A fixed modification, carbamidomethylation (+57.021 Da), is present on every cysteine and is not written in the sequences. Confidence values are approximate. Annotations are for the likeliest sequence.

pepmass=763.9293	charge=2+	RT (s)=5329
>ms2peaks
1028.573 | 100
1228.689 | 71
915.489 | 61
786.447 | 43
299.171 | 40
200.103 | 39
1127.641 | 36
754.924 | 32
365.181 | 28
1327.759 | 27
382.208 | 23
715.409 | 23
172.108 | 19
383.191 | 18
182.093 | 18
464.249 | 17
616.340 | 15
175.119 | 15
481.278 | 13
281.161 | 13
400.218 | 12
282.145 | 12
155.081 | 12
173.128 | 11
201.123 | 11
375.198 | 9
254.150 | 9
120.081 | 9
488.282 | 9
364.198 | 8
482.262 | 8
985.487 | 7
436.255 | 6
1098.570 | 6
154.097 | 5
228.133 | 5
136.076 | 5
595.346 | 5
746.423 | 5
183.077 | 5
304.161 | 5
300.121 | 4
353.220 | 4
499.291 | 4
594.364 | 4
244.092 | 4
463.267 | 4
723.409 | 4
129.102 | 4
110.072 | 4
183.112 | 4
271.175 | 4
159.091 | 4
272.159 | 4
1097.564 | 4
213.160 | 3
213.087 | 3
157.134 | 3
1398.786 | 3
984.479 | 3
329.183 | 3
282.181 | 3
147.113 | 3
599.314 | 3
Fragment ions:
ion	m/z
y1	175.12
y2	304.16
y3	375.20
y4	488.28
y5	616.34
y6	715.41
y7	786.45
y8	915.49
y9	1028.57
y10	1127.64
y11	1228.69
y12	1327.76
y13	1398.79
b2	200.10
b3	299.17
b4	400.22
b5	499.29
y5-NH3	599.31
b2-H2O	182.09
b2-NH3	183.08
b3-H2O	281.16
b3-NH3	282.15
b4-H2O	382.21
b4-NH3	383.19
b5-H2O	481.28
b5-NH3	482.26
b6-H2O	594.36
b6-NH3	595.35
b7-H2O	723.41
a2	172.11
a3	271.18
prec-H2O^2+	754.92
VT-CO internal	173.13
VT-H2O internal	183.11
VT internal	201.12
VL internal	213.16
VQ internal	228.13
AVT-H2O internal	254.15
AVT internal	272.16
Rank 1: QAVTVLEAVQLAER [very strong]
Elemental formula: C66H115N19O22
Mass error: -1.5 ppm
Backbone bonds with an ion: 13 of 13
Protein match: Small ribosomal subunit protein uS4 (rpsD, A0ABX6EM58)

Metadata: The sample derives from Methylocystis hydrogenophila. Conditions of this sample: strain: SC2; material: cells. The proteins were cleaved with trypsin. Which instrument? Q Exactive.